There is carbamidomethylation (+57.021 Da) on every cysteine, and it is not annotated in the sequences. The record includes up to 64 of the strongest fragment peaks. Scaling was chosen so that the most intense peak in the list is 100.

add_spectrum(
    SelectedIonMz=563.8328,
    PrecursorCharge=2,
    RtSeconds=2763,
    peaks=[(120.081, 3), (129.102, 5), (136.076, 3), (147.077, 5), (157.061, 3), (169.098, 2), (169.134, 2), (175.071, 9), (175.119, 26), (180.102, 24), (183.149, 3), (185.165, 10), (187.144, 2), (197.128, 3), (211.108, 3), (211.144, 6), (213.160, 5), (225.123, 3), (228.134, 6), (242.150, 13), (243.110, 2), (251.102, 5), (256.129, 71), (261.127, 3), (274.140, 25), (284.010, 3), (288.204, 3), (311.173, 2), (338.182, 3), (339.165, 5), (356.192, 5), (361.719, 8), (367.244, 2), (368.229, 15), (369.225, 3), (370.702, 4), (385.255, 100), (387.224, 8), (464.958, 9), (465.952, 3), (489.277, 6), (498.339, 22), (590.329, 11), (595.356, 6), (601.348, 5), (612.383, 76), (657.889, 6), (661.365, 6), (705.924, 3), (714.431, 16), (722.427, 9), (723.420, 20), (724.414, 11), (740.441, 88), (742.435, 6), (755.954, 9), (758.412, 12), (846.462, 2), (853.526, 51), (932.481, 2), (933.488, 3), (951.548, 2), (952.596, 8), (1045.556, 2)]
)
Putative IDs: {"SSVLQNIPLR": "very strong"}
Molecular formula: C49H87N15O15; Precursor error: +0.4 ppm; Protein: Methyl-CpG-binding domain protein 5 (MBD5, Q9P267); Residues: 746-755; Taxon: Homo sapiens; Residues the ladder does not order: none
Marked peaks: 147.077 is a2; 157.061 is b2-H2O; 175.071 is b2; 175.119 is y1; 183.149 is IP-CO internal; 185.165 is VL-CO internal; 211.144 is IP internal; 213.160 is VL internal; 228.134 is NI internal; 242.150 is LQ internal; 243.110 is QN internal; 256.129 is b3-H2O; 274.140 is b3; 288.204 is y2; 356.192 is LQN internal; 367.244 is y3-H2O; 368.229 is y3-NH3; 385.255 is y3; 387.224 is b4; 498.339 is y4; 595.356 is y5-NH3; 612.383 is y5; 723.420 is y6-NH3; 740.441 is y6; 853.526 is y7; 952.596 is y8

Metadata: This sample is of Homo sapiens origin. For these spectra the fragmentation method was HCD.